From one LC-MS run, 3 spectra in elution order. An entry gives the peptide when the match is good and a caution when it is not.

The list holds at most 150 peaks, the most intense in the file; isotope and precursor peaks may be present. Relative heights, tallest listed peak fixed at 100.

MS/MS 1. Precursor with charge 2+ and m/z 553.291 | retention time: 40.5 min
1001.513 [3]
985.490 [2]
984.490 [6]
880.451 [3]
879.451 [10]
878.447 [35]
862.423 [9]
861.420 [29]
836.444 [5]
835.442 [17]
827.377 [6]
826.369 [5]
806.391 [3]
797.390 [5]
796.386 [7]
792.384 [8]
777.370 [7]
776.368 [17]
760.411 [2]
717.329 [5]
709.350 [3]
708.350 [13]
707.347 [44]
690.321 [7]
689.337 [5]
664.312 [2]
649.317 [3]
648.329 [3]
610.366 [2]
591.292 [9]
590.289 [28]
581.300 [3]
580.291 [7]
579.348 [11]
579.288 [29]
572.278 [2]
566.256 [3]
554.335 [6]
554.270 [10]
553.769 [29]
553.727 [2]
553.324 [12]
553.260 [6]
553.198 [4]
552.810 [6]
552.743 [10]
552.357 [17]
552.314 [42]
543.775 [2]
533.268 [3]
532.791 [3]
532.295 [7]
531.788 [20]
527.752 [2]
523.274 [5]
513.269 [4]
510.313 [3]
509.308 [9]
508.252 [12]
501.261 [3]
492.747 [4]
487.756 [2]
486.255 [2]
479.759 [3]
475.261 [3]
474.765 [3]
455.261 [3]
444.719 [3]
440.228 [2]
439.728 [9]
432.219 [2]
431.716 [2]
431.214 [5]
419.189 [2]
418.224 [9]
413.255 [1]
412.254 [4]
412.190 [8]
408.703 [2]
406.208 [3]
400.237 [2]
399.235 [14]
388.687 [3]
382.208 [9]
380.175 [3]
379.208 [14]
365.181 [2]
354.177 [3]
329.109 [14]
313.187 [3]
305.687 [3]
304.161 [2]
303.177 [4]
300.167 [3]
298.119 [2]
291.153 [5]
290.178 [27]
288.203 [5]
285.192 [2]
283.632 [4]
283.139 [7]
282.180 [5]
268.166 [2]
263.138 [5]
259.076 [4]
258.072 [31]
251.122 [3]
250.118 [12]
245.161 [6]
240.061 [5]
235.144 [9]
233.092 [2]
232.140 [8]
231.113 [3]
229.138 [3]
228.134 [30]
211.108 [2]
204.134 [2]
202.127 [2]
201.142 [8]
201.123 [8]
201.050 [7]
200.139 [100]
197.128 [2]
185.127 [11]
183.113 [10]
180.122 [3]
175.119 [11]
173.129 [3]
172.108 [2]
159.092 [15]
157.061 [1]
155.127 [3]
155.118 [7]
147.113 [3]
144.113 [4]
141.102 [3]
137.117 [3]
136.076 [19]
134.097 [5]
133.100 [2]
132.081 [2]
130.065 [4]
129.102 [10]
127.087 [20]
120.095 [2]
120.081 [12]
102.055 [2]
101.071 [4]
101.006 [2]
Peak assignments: 175.12 -> y(1); 232.14 -> y(2); 379.21 -> y(3); 508.25 -> y(4); 579.29 -> y(5); 707.35 -> y(6); 354.18 -> y(6) 2+; 835.44 -> y(7); 418.22 -> y(7) 2+; 474.77 -> y(8) 2+; 399.24 -> b(3); 689.34 -> y(6)-H2O; 690.32 -> y(6)-NH3; 382.21 -> b(3)-NH3; 291.15 -> b(5)-NH3 2+; 101.07 -> imm Q; 102.06 -> imm E; 120.08 -> imm F; 400.24 -> b(3) isotope; 580.29 -> y(5) isotope; 708.35 -> y(6) isotope; 709.35 -> y(6) 2nd isotope; 836.44 -> y(7) isotope
Proposed peptides:
* (carb)-NIKQAEFGR (70%)
* NIK(carb)QAEFGR (30%)

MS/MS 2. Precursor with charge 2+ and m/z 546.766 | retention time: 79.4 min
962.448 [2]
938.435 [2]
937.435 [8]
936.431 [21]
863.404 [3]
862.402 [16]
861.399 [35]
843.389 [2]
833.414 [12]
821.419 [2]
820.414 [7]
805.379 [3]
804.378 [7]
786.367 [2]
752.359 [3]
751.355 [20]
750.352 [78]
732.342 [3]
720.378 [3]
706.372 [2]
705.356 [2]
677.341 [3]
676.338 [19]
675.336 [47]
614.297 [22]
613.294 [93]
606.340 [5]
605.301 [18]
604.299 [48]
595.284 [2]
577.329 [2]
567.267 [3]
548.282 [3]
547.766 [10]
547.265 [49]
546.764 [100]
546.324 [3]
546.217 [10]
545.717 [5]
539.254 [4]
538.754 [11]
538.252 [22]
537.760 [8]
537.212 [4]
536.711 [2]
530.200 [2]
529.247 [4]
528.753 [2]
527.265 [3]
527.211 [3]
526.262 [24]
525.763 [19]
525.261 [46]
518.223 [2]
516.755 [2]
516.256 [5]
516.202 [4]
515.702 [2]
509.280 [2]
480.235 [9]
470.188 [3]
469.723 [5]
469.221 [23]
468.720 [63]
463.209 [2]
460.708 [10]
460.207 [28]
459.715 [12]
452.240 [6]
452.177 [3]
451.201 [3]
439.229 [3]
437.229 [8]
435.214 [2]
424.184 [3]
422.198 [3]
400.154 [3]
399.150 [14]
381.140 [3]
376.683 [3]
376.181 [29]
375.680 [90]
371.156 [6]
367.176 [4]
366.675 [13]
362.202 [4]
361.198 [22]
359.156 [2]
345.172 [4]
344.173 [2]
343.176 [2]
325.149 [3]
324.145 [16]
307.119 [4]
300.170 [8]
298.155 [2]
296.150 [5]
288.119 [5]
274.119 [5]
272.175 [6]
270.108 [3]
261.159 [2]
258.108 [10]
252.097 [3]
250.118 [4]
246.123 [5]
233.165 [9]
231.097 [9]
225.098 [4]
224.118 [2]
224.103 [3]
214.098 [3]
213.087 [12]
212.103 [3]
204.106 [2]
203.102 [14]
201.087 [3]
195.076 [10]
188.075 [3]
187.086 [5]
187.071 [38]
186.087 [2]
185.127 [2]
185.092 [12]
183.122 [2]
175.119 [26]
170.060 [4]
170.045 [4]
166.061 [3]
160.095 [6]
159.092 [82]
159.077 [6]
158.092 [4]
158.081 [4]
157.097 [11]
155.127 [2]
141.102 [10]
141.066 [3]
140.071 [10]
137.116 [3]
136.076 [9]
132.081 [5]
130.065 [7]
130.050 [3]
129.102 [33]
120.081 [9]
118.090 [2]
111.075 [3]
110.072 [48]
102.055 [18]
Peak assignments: 175.12 -> y(1); 439.23 -> y(3); 613.29 -> y(5); 750.35 -> y(6); 375.68 -> y(6) 2+; 936.43 -> y(7); 468.72 -> y(7) 2+; 157.10 -> b(1); 343.18 -> b(2); 480.24 -> b(3); 567.27 -> b(4); 158.09 -> y(1)-NH3; 422.20 -> y(3)-NH3; 595.28 -> y(5)-H2O; 732.34 -> y(6)-H2O; 366.68 -> y(6)-H2O 2+; 460.21 -> y(7)-NH3 2+; 129.10 -> a(1); 452.24 -> a(3); 537.76 -> parent-H2O 2+; 538.25 -> parent-NH3 2+; 546.76 -> parent 2+; 225.10 -> HS internal; 296.15 -> WH-CO internal; 324.15 -> WH internal; 110.07 -> imm H; 136.08 -> imm Y; 159.09 -> imm W; 111.08 -> imm H isotope; 160.10 -> imm W isotope; 325.15 -> WH internal isotope; 367.18 -> y(6)-H2O 2+ isotope; 376.18 -> y(6) 2+ isotope; 376.68 -> y(6) 2+ 2nd isotope; 460.71 -> y(7)-NH3 2+ isotope; 469.22 -> y(7) 2+ isotope; 469.72 -> y(7) 2+ 2nd isotope; 538.75 -> parent-NH3 2+ isotope; 539.25 -> parent-NH3 2+ 2nd isotope; 547.27 -> parent 2+ isotope; 547.77 -> parent 2+ 2nd isotope; 614.30 -> y(5) isotope; 751.36 -> y(6) isotope; 752.36 -> y(6) 2nd isotope; 937.44 -> y(7) isotope; 938.44 -> y(7) 2nd isotope
Proposed peptides:
* (carb)-IWHSSTYR (99%)
Order not shown by the fragments: T6-Y7
Probable co-eluting peptide: ETGEAGWWR (2+), giving 231.10 -> b(2); 288.12 -> b(3); 361.20 -> y(2); 604.30 -> y(4); 675.34 -> y(5); 804.38 -> y(6); 861.40 -> y(7); 962.45 -> y(8)

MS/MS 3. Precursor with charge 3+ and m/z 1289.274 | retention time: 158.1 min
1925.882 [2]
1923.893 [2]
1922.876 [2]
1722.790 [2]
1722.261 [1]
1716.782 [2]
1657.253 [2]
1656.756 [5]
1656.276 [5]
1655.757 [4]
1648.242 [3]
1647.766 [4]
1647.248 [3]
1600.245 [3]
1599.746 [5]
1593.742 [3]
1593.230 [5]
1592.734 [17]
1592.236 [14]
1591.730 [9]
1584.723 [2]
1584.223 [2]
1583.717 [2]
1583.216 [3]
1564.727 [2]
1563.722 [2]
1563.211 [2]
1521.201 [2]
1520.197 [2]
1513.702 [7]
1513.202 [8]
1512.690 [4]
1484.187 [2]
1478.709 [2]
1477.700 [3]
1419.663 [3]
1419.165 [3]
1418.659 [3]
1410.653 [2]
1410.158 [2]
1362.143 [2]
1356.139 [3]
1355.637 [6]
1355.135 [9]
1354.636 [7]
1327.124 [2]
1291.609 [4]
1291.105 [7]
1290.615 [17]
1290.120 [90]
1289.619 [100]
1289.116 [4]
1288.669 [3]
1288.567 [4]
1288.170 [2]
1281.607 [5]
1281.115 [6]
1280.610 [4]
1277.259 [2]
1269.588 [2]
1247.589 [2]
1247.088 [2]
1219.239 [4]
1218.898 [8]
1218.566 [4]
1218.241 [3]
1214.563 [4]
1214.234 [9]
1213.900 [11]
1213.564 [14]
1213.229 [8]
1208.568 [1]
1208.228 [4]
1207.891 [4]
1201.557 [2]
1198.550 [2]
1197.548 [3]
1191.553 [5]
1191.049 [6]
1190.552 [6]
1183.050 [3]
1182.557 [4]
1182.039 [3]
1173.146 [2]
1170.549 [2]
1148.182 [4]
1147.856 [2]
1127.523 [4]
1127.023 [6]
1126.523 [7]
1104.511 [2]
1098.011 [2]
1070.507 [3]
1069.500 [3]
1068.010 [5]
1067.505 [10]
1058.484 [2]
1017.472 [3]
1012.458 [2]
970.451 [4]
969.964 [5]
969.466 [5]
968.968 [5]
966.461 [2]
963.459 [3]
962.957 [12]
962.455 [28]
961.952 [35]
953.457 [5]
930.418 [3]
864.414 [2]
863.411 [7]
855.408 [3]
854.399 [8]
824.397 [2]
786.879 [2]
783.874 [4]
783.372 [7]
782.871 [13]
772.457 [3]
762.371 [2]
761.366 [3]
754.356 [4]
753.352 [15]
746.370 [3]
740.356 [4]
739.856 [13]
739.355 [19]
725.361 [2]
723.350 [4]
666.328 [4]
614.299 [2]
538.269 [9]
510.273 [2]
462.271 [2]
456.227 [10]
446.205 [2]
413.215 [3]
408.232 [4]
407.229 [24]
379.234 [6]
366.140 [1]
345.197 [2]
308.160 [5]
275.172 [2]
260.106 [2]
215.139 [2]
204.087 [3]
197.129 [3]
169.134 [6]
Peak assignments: 413.22 -> y(3); 753.35 -> y(6); 854.40 -> y(7); 953.46 -> y(8); 1477.70 -> y(13); 739.36 -> y(13) 2+; 782.87 -> y(14) 2+; 1922.88 -> y(18); 961.95 -> y(18) 2+; 1069.50 -> y(20) 2+; 1098.01 -> y(21) 2+; 1126.52 -> y(22) 2+; 1190.55 -> y(23) 2+; 1247.09 -> y(24) 2+; 1354.64 -> y(27) 2+; 1418.66 -> y(28) 2+; 1484.19 -> y(29) 2+; 1512.69 -> y(30) 2+; 1563.21 -> y(31) 2+; 1591.73 -> y(32) 2+; 1655.76 -> y(33) 2+; 1213.23 -> y(36) 3+; 1017.47 -> y(19)-NH3 2+; 1182.04 -> y(23)-NH3 2+; 1410.16 -> y(28)-NH3 2+; 1583.22 -> y(32)-NH3 2+; 1647.25 -> y(33)-NH3 2+; 308.16 -> b(3)-NH3; 407.23 -> b(4)-NH3; 538.27 -> b(5)-NH3; 666.33 -> b(6)-NH3; 723.35 -> b(7)-NH3; 824.40 -> b(8)-NH3; 1012.46 -> b(10)-NH3; 1197.55 -> b(12)-NH3; 1925.88 -> b(20)-NH3; 169.13 -> VP-CO internal; 197.13 -> VP internal; 260.11 -> MQ internal; 446.21 -> PGGFS internal; 456.23 -> PVMQ internal; 614.30 -> PVMQGT internal; 408.23 -> b(4)-NH3 isotope; 739.86 -> y(13) 2+ isotope; 740.36 -> y(13) 2+ 2nd isotope; 754.36 -> y(6) isotope; 783.37 -> y(14) 2+ isotope; 783.87 -> y(14) 2+ 2nd isotope; 855.41 -> y(7) isotope; 962.46 -> y(18) 2+ isotope; 962.96 -> y(18) 2+ 2nd isotope; 963.46 -> y(18) 2+ 3rd isotope; 1127.02 -> y(22) 2+ isotope; 1127.52 -> y(22) 2+ 2nd isotope; 1191.05 -> y(23) 2+ isotope; 1191.55 -> y(23) 2+ 2nd isotope; 1198.55 -> b(12)-NH3 isotope; 1213.56 -> y(36) 3+ isotope; 1213.90 -> y(36) 3+ 2nd isotope; 1214.23 -> y(36) 3+ 3rd isotope; 1247.59 -> y(24) 2+ isotope; 1355.14 -> y(27) 2+ isotope; 1355.64 -> y(27) 2+ 2nd isotope; 1356.14 -> y(27) 2+ 3rd isotope; 1410.65 -> y(28)-NH3 2+ isotope; 1419.17 -> y(28) 2+ isotope; 1419.66 -> y(28) 2+ 2nd isotope; 1478.71 -> y(13) isotope; 1513.20 -> y(30) 2+ isotope; 1513.70 -> y(30) 2+ 2nd isotope; 1563.72 -> y(31) 2+ isotope; 1583.72 -> y(32)-NH3 2+ isotope; 1584.22 -> y(32)-NH3 2+ 2nd isotope; 1584.72 -> y(32)-NH3 2+ 3rd isotope; 1592.24 -> y(32) 2+ isotope; 1592.73 -> y(32) 2+ 2nd isotope; 1593.23 -> y(32) 2+ 3rd isotope; 1923.89 -> y(18) isotope
Proposed peptides:
* QVPVMQGTGMQGASIQGGSQPGGFSPGQNQVTPQDHEK isolated at M+1 (60%)
* Q(deam)VPVMQGTGMQGASIQGGSQPGGFSPGQNQVTPQDHEK (25%)

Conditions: Organism: Homo sapiens. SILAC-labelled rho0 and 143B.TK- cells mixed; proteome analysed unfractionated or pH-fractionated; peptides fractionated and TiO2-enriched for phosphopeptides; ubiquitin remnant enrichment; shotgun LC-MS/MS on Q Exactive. The sample: material: cells; strain: 143B.TK- and its rho0 derivative (mixed); method: SILAC labelling, Q Exactive; silac mix: rho0 cells versus parental 143B.TK- cells. Digested with trypsin. MS2 fragmentation method: HCD.